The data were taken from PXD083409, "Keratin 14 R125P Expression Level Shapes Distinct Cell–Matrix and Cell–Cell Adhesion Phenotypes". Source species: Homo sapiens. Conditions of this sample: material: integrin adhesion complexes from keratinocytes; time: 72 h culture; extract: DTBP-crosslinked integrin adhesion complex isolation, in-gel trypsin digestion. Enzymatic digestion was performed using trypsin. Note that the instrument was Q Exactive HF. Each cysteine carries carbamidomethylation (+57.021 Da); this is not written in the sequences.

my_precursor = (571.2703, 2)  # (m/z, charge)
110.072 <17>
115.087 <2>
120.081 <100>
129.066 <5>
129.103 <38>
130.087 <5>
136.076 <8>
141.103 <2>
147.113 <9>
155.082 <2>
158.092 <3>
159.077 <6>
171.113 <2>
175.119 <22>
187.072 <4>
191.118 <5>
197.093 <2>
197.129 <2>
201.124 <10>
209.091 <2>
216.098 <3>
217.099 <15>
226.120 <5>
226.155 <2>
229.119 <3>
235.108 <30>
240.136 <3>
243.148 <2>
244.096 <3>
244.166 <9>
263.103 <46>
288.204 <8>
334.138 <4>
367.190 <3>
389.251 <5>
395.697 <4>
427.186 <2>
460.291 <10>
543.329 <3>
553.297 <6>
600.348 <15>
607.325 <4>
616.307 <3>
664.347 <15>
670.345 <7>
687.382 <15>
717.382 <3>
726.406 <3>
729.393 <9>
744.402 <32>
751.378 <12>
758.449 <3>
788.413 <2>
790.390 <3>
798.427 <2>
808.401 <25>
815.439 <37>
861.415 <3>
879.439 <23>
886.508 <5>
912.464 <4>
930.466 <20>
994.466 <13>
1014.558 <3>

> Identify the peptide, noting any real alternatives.
FDAGSGM(ox)ATIR
Reliability: high

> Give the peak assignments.
imm(F) (120.08); b2+ (263.10); y9-CH4SO+ (815.44); y8-CH4SO+ (744.40); a2+ (235.11); y8+ (808.40); y9+ (879.44); y1+ (175.12); y10-CH4SO+ (930.47); y7-CH4SO+ (687.38); y6+ (664.35); y6-CH4SO+ (600.35); y10+ (994.47); y7+ (751.38); y4+ (460.29); y2+ (288.20); internal-DA-CO (159.08); y3+ (389.25); internal-AG (129.07); internal-DA (187.07); y5+ (607.33); b3+ (334.14); y8-H2O++ (395.70); y1-NH3+ (158.09); y8-H2O+ (790.39); y5-CH4SO+ (543.33); internal-DAG (244.10); y7-H2O++ (367.19); internal-AGS (216.10)

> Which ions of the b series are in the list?
b2 and b3.